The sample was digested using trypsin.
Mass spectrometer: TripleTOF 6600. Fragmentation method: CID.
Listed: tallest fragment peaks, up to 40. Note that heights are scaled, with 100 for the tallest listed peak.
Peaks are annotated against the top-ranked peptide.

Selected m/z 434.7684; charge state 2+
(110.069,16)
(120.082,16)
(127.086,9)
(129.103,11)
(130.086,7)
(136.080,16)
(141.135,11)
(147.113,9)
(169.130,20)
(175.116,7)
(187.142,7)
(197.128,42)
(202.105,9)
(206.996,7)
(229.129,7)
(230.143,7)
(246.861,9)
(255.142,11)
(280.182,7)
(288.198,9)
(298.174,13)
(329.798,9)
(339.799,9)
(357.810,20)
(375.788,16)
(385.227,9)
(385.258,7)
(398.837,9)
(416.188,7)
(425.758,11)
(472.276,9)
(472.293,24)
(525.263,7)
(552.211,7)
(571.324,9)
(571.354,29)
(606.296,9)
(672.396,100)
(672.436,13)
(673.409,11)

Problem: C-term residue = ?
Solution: R (arginine).

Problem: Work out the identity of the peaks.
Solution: 169.130 = a2, 175.116 = y1, 197.128 = b2, 288.198 = y2, 298.174 = b3, 385.227 = y7++, 425.758 = prec-H2O++, 472.293 = y4, 571.354 = y5, 672.396 = y6

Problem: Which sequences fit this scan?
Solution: VPTVPSIR 98%

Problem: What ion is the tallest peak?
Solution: The ion at m/z 672.396 is y6, corresponding to the last 6 residues (TVPSIR), charge 1+.

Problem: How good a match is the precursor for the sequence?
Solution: Calculated m/z 434.7662 implies an error of +5.1 ppm.